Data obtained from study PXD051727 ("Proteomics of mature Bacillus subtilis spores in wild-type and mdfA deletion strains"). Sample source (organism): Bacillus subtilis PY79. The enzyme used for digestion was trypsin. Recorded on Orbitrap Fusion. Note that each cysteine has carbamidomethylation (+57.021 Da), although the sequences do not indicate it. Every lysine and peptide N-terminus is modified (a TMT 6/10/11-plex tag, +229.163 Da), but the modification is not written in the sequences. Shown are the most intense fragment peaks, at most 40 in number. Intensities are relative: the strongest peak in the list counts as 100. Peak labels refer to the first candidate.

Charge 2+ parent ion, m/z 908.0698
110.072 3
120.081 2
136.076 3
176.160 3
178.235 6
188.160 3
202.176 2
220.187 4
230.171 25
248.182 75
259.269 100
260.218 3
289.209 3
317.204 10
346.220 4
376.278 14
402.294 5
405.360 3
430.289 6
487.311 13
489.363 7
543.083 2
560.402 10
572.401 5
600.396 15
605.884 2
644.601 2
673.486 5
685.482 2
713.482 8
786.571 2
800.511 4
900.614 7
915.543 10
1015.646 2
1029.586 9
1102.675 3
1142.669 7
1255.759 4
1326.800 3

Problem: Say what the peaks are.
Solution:
  376.278 y1 +K
  489.363 y2 +L
  560.402 y3 +A
  673.486 y4 +L
  786.571 y5 +L
  900.614 y6 +N
  1015.646 y7 +D
  1102.675 y8 +S
  317.204 b1 +S
  430.289 b2 +I
  487.311 b3 +G
  600.396 b4 +L
  713.482 b5 +I
  800.511 b6 +S
  915.543 b7 +D
  1029.586 b8 +N
  1142.669 b9 +L
  1255.759 b10 +L
  1326.800 b11 +A
  289.209 a1
  402.294 a2
  572.401 a4
  685.482 a5
  230.171 cleaved tag

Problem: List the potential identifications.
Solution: SIGLISDNLLALK
Est. probability: 99%

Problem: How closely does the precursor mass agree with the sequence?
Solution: The calculated m/z comes out at 908.0714, for an error of -1.8 ppm.